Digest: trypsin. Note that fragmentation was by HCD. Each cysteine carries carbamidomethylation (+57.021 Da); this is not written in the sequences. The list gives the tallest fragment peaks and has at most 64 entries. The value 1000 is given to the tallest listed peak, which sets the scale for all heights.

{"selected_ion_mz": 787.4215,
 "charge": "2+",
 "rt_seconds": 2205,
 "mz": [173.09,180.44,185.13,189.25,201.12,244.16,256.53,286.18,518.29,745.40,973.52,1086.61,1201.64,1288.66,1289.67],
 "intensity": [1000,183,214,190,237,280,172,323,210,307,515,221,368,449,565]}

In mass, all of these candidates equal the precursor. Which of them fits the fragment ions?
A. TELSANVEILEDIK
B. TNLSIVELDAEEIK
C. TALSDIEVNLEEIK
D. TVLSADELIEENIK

Best fit: C
Matched b and y fragment ions: 0 for A, 1 for B, 8 for C and 2 for D.

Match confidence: confident
Interpreted peaks: y4 at 518.29; y6 at 745.40; y8 at 973.52; y9 at 1086.61; y10 at 1201.64; y11 at 1288.66; b2 at 173.09; b3 at 286.18; int(AL) at 185.13; int(LS) at 201.12; y11 iso1 at 1289.67